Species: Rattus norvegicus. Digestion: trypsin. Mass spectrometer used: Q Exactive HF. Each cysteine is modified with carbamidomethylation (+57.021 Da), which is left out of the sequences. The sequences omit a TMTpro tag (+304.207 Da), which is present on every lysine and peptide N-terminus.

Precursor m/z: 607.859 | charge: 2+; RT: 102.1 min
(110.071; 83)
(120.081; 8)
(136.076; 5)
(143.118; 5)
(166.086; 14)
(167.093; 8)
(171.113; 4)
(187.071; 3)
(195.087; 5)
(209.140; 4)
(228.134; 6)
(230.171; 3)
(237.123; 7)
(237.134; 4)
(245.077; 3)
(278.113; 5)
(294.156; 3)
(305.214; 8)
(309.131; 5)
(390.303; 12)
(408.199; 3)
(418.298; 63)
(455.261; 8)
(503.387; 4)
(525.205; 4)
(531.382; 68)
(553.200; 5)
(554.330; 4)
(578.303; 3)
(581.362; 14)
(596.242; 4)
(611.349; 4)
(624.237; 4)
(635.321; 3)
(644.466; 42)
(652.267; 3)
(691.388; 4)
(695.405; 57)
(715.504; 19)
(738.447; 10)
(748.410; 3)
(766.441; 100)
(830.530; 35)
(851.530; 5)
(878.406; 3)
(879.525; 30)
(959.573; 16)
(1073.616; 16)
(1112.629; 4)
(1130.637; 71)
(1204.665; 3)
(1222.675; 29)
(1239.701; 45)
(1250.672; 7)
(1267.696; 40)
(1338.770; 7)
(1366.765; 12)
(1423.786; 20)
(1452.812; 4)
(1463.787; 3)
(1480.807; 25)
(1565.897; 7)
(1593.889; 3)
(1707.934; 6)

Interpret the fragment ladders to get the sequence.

The uncharged mass of the precursor at m/z 607.859 (2+) is 1213.703 Da.

b ladder from the N-terminus, baseline proton = 1.007:
b1 418.298: +417.291 = L/I with the terminal +304.21
b2 581.362: +163.064 = Y
b3 695.405: +114.043 = N
b4 766.441: +71.036 = A
b5 879.525: +113.084 = L/I
From the last b ion up to MH+ less water: 317.18 = an unresolved gap

So far the sequence reads LYNAL<gap 317.18>, with masses in place of the unread parts. L stands for leucine or isoleucine, which have the same mass.

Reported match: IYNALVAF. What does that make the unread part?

317.18: VAF, 317.174 by calculation
The peptide's calculated mass is 1213.703 Da.

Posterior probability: 0.99
Fragment matches: 120.08 = Imm-F | 136.08 = Imm-Y | 166.09 = y1 | 237.12 = y2 | 305.21 = intact tag | 390.30 = a1 | 418.30 = b1 | 581.36 = b2 | 695.41 = b3 | 738.45 = a4 | 766.44 = b4 | 851.53 = a5 | 879.53 = b5